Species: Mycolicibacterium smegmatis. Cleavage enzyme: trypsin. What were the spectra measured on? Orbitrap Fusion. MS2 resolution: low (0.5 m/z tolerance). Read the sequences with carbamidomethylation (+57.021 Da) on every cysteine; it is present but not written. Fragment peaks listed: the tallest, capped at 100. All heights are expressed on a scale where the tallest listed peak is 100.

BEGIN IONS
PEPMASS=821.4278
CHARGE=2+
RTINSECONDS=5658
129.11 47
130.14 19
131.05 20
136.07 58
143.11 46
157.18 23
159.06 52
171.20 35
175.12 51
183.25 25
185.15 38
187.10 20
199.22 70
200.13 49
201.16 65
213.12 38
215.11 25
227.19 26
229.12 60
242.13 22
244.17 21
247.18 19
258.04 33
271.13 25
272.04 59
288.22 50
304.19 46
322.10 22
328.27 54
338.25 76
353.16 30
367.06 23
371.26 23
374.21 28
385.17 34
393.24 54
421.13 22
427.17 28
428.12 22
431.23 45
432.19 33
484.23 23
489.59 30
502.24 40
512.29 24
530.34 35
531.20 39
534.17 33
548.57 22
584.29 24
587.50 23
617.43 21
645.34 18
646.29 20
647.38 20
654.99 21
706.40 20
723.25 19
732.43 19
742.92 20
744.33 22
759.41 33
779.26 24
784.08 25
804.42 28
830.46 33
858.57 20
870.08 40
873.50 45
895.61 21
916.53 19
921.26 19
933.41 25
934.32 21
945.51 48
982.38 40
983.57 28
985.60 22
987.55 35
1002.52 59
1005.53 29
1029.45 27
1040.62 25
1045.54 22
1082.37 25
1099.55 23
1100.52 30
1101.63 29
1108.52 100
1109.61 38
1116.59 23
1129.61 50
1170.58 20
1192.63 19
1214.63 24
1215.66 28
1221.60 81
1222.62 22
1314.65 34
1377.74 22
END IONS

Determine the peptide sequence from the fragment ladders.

At charge 2+, a precursor m/z of 821.4278 gives a neutral mass of 1640.841 Da.

y series, C-terminal end first, starting from the mass of water plus a proton (19.018):
y1 175.12: +156.10 = R
y2 288.22: +113.10 = L/I
y? 531.20: +242.98 = a gap that may be D + K/Q, or E + N, or G + W, or R + S (this step gives no order)
y? 646.29: +115.09 = D
y? 759.41: +113.12 = L/I
y? 830.46: +71.05 = A
y? 945.51: +115.05 = D
y? 1108.52: +163.01 = Y
y? 1221.60: +113.08 = L/I
y? 1377.74: +156.14 = a gap that may be R, or G + V (this step gives no order)
From the last y ion to the whole peptide (MH+): 264.11 = a gap that may be T + Y (this step gives no order)

Series: b; read from: N-terminus; start: a proton (1.007):
b? 322.10: +321.09 = a gap (residues unknown)
b? 421.13: +99.03 = V
b? 534.17: +113.04 = L/I

Joining the ladders at b 322.10 and y 1377.74: 56.98 = G

These singly charged ions give only part of the sequence: (264.11 Da)GVLYDALD(242.98 Da)LR. Each L may be isoleucine.

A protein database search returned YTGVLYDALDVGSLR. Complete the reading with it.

264.11 = YT (calculated 264.111)
242.98 = VGS (calculated 243.122)
The peptide's calculated mass is 1640.841 Da.

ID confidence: almost certain, 99%
Annotated peaks: 175.12 is y1; 288.22 is y2; 531.20 is y5; 646.29 is y6; 759.41 is y7; 830.46 is y8; 945.51 is y9; 1108.52 is y10; 1221.60 is y11; 1377.74 is y13; 322.10 is b3; 421.13 is b4; 534.17 is b5; 157.18 is y1-H2O; 271.13 is y2-NH3; 247.18 is b2-H2O; 304.19 is b3-H2O; 1192.63 is b11-H2O; 393.24 is a4; 1109.61 is y10 M+1; 1222.62 is y11 M+1